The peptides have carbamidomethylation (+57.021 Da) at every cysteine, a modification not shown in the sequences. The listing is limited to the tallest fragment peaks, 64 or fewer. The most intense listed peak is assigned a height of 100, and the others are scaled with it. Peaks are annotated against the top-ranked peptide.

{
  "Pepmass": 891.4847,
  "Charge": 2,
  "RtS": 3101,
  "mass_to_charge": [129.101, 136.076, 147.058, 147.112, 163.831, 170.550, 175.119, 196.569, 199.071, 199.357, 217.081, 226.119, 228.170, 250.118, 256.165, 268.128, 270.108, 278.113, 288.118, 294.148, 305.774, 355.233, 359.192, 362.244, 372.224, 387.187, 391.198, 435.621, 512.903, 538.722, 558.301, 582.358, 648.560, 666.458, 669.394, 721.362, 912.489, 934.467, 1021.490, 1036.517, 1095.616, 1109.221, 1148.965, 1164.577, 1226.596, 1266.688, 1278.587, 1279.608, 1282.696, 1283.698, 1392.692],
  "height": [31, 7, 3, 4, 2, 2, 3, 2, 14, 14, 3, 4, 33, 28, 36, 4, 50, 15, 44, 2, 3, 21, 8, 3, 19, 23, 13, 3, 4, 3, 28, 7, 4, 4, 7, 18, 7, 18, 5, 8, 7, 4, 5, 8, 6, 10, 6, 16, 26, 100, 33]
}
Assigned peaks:
ion	m/z
y1	147.112
y3	372.224
y5	582.358
y6	669.394
y12	1282.696
b2	217.081
b3	288.118
b4	387.187
y1-H2O	129.101
b2-H2O	199.071
b3-H2O	270.108
a4	359.192
Ranked matches:
1. DTAVIPSTVQTSPLPQK [0.99]
PTMs: none
Chemical formula: C78H132N20O27
Precursor error: -1.3 ppm
Intensity explained: 32%
Backbone bonds with an ion: 8 of 16
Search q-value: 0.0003
Source protein: Putative tuberin (A0A3Q0KNZ6)
Protein positions: 454-470
Taxon: Schistosoma mansoni
Residues whose order the peaks leave open: D1-T2, P6-T11, P13-L14, P15-Q16
Probably mixed in: NYILDQTNVYPSAQR [z=2] - y1 175.119, b2 278.113, b3 391.198, y5 558.301, y6 721.362, y8 934.467

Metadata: Source species: Schistosoma mansoni. The sample: material: esophageal fragment of adult worm; time: adult, 45 days after mouse infection. The enzyme used for digestion was trypsin. The spectra were recorded on Q Exactive HF.